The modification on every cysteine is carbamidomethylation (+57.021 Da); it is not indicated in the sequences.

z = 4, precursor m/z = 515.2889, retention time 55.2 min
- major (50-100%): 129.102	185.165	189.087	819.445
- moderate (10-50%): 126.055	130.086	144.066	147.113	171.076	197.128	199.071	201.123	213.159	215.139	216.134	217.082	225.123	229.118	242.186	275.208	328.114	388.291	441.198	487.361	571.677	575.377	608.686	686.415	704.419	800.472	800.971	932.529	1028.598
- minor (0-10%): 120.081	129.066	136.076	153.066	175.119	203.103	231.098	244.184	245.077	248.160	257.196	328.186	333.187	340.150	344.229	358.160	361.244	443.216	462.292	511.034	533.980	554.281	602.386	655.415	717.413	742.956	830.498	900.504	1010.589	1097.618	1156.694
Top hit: DTEIDLSKKPTLDDVLKK
Posterior probability: 0.99
Mods: none | Mass error: +0.4 ppm | Matched intensity: 44% | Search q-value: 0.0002 | Organism: Saccharomyces cerevisiae | Precursor neutral mass: 2057.126 Da | Order not shown by the fragments: D1-T2, S7-K8, P10-T11
Peak labels: 129.10: y1-H2O; 130.09: y1-NH3; 147.11: y1; 189.09: a2; 199.07: b2-H2O; 217.08: b2; 244.18: y4^2; 257.20: y2-H2O; 275.21: y2; 328.11: b3-H2O; 328.19: internal DVL; 340.15: internal EID-H2O; 344.23: internal SKK; 358.16: internal EID; 388.29: y3; 441.20: b4-H2O; 443.22: b8-NH3^2; 487.36: y4; 511.03: prec-NH3^4; 533.98: y14^3; 571.68: y15^3; 602.39: y5; 686.42: y12^2; 717.41: y6; 742.96: y13^2; 800.47: y14^2; 800.97: y14^2 13C; 830.50: y7; 1010.59: y9-H2O; 1028.60: y9; 1156.69: y10

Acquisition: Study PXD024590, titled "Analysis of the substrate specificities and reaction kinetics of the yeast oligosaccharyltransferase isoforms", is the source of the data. Derived from Saccharomyces cerevisiae. Conditions of this sample: strain: BY4742 derivative; material: purified oligosaccharyltransferase complex; genotype: OST3 complex only (ost6 deletion, OST3 overexpression, OST4-1D4 tag); extract: tryptic peptides, EndoH deglycosylated. The proteins underwent trypsin digestion. Mass spectrometer Q Exactive, fragmentation HCD.